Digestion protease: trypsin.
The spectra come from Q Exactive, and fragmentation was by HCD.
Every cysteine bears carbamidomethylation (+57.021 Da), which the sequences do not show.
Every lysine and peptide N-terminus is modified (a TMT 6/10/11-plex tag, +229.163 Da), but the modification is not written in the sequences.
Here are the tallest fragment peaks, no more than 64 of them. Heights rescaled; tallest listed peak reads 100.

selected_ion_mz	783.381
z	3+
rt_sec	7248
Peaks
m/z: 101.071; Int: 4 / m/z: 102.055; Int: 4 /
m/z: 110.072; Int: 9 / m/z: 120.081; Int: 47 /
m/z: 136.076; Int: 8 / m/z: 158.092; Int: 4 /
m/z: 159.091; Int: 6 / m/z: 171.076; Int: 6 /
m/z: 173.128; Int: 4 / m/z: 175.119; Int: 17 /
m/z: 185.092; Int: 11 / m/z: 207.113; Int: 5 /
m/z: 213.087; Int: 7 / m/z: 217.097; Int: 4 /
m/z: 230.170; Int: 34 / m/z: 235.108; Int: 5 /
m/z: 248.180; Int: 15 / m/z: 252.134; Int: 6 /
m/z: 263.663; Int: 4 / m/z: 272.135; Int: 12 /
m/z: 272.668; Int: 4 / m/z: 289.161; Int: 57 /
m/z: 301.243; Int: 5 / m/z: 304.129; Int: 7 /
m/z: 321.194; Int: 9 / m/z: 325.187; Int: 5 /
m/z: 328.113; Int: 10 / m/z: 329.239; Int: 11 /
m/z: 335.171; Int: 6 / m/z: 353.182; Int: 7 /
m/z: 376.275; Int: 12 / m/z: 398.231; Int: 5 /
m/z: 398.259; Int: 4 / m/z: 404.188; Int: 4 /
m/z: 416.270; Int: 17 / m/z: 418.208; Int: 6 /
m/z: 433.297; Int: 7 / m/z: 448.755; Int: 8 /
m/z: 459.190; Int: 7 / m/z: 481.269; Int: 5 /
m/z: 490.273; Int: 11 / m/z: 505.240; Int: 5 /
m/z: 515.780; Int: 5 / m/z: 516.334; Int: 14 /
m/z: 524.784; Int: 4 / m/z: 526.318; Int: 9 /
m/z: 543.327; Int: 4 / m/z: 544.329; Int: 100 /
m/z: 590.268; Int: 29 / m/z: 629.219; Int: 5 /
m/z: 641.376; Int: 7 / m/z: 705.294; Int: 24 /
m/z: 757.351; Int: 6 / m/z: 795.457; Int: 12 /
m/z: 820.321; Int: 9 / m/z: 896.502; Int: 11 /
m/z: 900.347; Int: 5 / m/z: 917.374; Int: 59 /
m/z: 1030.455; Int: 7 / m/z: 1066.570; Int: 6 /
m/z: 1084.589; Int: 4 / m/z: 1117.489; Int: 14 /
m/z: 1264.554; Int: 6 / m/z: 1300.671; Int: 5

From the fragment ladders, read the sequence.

Neutral mass 2347.121 Da (precursor m/z 783.381, 3+).

y series, C-terminal end first, starting from the mass of water plus a proton (19.018):
y1 175.119: +156.101 = R
y2 289.161: +114.042 = N
y3 404.188: +115.027 = D
y4 590.268: +186.080 = W
y5 705.294: +115.026 = D
y6 820.321: +115.027 = D
y7 917.374: +97.053 = P
y8 1030.455: +113.081 = L/I
y9 1117.489: +87.034 = S
y10 1264.554: +147.065 = F
Step from the last y ion to MH+: 1083.57 = a gap that this step does not resolve

The b series goes from the N-terminus, and its starting value is a proton (1.007):
b1 329.239: +328.232 = V with the terminal +229.16
b2 416.270: +87.031 = S
b3 544.329: +128.059 = Q
b4 641.376: +97.047 = P
b6 795.457: +154.081 = a gap (could be G + P, in either order)
b7 896.502: +101.045 = T
b9 1084.589: +188.087 = a gap (could be S + T, in either order)

Sequence with mass gaps: VSQP[gap 154.081]T[gap 188.087]FSLPDDWDNR. L is written for L/I.

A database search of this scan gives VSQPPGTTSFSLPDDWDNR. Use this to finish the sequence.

Gap 154.081 -> PG (154.074)
Gap 188.087 -> TS (188.080)
Peptide mass: 2347.128 Da (calculated).

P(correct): 0.99
Annotated peaks:
| m/z | ion |
|---|---|
| 175.119 | y1 |
| 289.161 | y2 |
| 404.188 | y3 |
| 590.268 | y4 |
| 705.294 | y5 |
| 820.321 | y6 |
| 917.374 | y7 |
| 459.190 | y7++ |
| 1030.455 | y8 |
| 1117.489 | y9 |
| 1264.554 | y10 |
| 329.239 | b1 |
| 416.270 | b2 |
| 544.329 | b3 |
| 641.376 | b4 |
| 795.457 | b6 |
| 896.502 | b7 |
| 1084.589 | b9 |
| 158.092 | y1-NH3 |
| 272.135 | y2-NH3 |
| 900.347 | y7-NH3 |
| 398.259 | b2-H2O |
| 526.318 | b3-H2O |
| 1066.570 | b9-H2O |
| 1300.671 | b11-H2O |
| 301.243 | a1 |
| 516.334 | a3 |
| 185.092 | PD-CO internal |
| 207.113 | SF-CO internal |
| 213.087 | PD internal |
| 217.097 | SF-H2O internal |
| 235.108 | SF internal |
| 252.134 | PPG internal |
| 328.113 | PDD internal |
| 353.182 | PPGT internal |
| 629.219 | PDDWD internal |
| 101.071 | imm Q |
| 120.081 | imm F |
| 159.091 | imm W |
| 230.170 | intact tag |